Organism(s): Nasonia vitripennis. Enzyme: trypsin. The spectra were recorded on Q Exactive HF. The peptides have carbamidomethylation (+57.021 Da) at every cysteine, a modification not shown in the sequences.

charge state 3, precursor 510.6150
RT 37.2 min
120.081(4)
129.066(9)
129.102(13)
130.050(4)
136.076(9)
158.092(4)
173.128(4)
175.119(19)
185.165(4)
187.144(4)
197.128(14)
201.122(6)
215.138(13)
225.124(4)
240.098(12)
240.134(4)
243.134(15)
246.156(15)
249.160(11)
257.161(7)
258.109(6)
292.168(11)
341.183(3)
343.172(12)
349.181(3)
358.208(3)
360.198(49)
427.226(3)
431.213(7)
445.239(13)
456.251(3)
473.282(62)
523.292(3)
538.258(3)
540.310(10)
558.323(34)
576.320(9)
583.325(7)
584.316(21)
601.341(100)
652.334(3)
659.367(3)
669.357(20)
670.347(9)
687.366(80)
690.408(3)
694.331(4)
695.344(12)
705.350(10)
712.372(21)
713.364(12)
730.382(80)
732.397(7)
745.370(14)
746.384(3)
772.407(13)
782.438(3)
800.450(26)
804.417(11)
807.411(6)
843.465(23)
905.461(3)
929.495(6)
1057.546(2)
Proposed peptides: {"KQTSIEIEQLNAR": "99%"}
Chemical formula: C64H112N20O23
Calculated monoisotopic mass: 1528.8209 Da
Explained intensity: 75%
Bond coverage: 11 of 12
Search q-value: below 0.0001
Stretches of unproven order: K1-Q2
Peak identities: 158.092 -> y_1-17; 173.128 -> int. SI-28; 175.119 -> y_1; 201.122 -> int. SI; 225.124 -> int. IE-18; 240.098 -> int. EQ-18; 240.134 -> b_2-17; 243.134 -> int. IE; 246.156 -> y_2; 257.161 -> b_2; 258.109 -> int. EQ; 341.183 -> b_3-17; 343.172 -> y_3-17; 358.208 -> b_3; 360.198 -> y_3; 427.226 -> b_4-18; 431.213 -> int. TSIE; 445.239 -> b_4; 456.251 -> y_4-17; 473.282 -> y_4; 540.310 -> b_5-18; 558.323 -> b_5; 584.316 -> y_5-17; 601.341 -> y_5; 659.367 -> a_6; 669.357 -> b_6-18; 687.366 -> b_6; 712.372 -> y_6-18; 730.382 -> y_6; 782.438 -> b_7-18; 800.450 -> b_7; 843.465 -> y_7; 929.495 -> b_8; 1057.546 -> b_9
Probably mixed in: LTVENLSSR (2+), giving 215.138 -> b_2; 349.181 -> y_3; 705.350 -> y_6; 804.417 -> y_7; 905.461 -> y_8